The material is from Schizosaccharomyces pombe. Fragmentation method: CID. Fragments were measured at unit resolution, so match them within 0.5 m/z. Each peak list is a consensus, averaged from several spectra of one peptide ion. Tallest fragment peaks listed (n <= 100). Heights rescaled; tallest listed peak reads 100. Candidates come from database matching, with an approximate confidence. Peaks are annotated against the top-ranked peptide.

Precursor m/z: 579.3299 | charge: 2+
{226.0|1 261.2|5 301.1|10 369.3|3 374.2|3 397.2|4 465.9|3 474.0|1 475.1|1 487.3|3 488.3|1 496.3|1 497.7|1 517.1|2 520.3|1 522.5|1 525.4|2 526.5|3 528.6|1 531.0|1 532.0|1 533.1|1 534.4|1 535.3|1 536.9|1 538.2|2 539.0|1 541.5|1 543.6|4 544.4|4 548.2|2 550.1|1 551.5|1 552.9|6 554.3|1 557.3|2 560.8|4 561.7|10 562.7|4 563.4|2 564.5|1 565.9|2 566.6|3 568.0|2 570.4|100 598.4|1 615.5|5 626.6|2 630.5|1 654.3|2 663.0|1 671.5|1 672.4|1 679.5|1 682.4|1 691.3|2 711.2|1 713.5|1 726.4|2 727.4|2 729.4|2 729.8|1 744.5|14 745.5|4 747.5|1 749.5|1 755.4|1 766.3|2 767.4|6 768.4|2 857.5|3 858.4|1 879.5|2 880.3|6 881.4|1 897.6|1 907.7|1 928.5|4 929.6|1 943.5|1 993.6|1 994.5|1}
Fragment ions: 261.2 y2, 301.1 b3, 374.2 y3, 397.2 b4-NH3, 487.3 y4, 488.3 y4 M+1, 570.4 precursor-H2O 2+, 615.5 y5, 744.5 y6, 745.5 y6 M+1, 767.4 b7-NH3, 768.4 b7-NH3 M+1, 857.5 y7, 858.4 y7 M+1, 879.5 b8-H2O, 928.5 y8, 929.6 y8 M+1
Shortlist: {"QTAIEQLINK": "99%"}
Modified residues: none
Matched intensity: 58%
Backbone bonds with an ion: 7 of 9
Order not shown by the fragments: Q1-T2, N9-K10